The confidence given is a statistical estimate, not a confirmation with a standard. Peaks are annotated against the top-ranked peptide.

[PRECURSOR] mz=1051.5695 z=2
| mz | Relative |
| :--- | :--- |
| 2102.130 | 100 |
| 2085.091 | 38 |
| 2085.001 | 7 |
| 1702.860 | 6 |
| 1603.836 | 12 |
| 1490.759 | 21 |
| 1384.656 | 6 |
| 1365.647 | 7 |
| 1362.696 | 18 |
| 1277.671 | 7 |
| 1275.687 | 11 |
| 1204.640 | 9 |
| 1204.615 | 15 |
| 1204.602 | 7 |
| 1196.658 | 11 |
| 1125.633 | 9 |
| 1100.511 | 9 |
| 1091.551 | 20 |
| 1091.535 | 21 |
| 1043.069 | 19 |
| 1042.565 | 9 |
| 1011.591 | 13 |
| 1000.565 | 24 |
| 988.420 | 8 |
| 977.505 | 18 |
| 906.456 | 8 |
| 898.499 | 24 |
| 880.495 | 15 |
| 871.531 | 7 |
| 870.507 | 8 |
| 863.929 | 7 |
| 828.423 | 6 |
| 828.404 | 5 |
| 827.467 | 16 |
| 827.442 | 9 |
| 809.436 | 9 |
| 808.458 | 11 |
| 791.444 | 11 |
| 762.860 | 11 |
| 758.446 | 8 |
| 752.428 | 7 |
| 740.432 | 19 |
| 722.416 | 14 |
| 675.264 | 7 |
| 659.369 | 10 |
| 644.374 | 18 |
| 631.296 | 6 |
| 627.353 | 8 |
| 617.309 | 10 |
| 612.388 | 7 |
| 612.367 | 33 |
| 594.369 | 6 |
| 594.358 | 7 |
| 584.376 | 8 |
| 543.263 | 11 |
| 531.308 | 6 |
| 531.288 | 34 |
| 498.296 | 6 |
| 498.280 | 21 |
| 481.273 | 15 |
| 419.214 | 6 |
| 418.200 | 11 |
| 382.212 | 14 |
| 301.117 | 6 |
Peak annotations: 418.200 y3 +NER, 531.288 y4 +L, 644.374 y5 +I, 791.444 y6 +F, 906.456 y7 +D, 977.505 y8 +A, 1091.551 y9 +N, 1204.640 y10 +L, 1275.687 y11 +A, 1362.696 y12 +S, 1490.759 y13 +Q, 1603.836 y14 +L, 612.367 b7, 740.432 b8 +Q, 827.467 b9 +S, 898.499 b10 +A, 1011.591 b11 +L, 1125.633 b12 +N, 1196.658 b13 +A, 627.353 y5-17, 382.212 b5-18, 481.273 b6-18, 594.358 b7-18, 722.416 b8-18, 809.436 b9-18, 880.495 b10-18, 584.376 a7, 870.507 a10, 1042.565 precursor-18^2, 1043.069 precursor-17^2, 2102.130 precursor, 301.117 int. NAD
Sequence: AGVATVLQSALNADFILNER [near certain]
Modifications: none
Precursor error: +3.7 ppm
Share of listed intensity explained: 63%
Backbone bonds with an ion: 12 of 19
From protein: RagB/SusD family nutrient uptake outer membrane protein (D1632_09150, A0A3M7LBT6)
Observed mass: 2101.124 Da
Probably co-isolated: VDMVDDAELLELVELELR, charge 2, m/z 1051.04; its peaks: 659.369 y5, 675.264 b6, 758.446 y6, 871.531 y7, 1000.565 y8

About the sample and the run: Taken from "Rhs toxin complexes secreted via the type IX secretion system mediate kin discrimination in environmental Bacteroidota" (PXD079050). Species sampled: Chryseobacterium nematophagum. Digestion was done with trypsin. Data were collected on timsTOF HT.